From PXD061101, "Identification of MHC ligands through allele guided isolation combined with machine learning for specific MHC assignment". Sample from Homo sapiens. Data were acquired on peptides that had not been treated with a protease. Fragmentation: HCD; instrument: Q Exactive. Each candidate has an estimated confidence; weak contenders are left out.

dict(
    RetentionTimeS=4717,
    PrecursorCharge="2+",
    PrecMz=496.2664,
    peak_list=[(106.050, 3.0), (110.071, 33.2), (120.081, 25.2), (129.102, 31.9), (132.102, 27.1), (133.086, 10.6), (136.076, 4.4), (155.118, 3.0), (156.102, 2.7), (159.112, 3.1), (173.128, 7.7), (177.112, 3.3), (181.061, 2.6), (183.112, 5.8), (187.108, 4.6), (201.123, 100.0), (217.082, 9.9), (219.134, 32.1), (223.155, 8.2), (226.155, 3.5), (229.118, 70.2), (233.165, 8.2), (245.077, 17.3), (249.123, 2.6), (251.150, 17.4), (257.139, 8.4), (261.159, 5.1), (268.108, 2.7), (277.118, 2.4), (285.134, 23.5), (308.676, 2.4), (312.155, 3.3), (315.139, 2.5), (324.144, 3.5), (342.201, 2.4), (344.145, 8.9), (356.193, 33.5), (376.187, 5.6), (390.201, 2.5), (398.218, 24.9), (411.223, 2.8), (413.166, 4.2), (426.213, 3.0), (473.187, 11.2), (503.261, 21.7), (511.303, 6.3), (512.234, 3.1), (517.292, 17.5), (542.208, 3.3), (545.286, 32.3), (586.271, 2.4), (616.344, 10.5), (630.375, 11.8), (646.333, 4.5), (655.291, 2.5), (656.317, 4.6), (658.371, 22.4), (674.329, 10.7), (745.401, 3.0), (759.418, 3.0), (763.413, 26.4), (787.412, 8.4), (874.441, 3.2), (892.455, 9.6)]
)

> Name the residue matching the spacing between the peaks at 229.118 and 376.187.
Taking the difference yields 147.069, in agreement with phenylalanine (F), residue mass 147.068.

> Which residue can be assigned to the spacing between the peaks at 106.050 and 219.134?
Here the gap is 113.084, a match for leucine or isoleucine (L/I) with its residue mass of 113.084.

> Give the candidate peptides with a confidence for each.
VEFLFHIS, 99%

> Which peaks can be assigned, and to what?
106.050 y1, 219.134 y2, 356.193 y3, 503.261 y4, 616.344 y5, 308.676 y5^2, 763.413 y6, 892.455 y7, 229.118 b2, 376.187 b3, 745.401 y6-H2O, 874.441 y7-H2O, 201.123 a2, 223.155 HI-CO internal, 233.165 FL-CO internal, 249.123 EF-CO internal, 251.150 HI internal, 257.139 FH-CO internal, 261.159 FL internal, 277.118 EF internal, 285.134 FH internal, 390.201 EFL internal, 398.218 LFH internal, 511.303 LFHI internal, 545.286 FLFH internal, 110.071 immonium H, 120.081 immonium F

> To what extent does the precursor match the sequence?
The calculated m/z equals 496.2660; accordingly, the error equals +0.8 ppm.

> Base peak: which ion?
The signal at m/z 201.123 corresponds to a2, namely the first 2 residues (VE), charge 1+, minus CO.

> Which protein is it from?
Translocating chain-associated membrane protein 1 (TRAM1, Q15629), residues 229 to 236.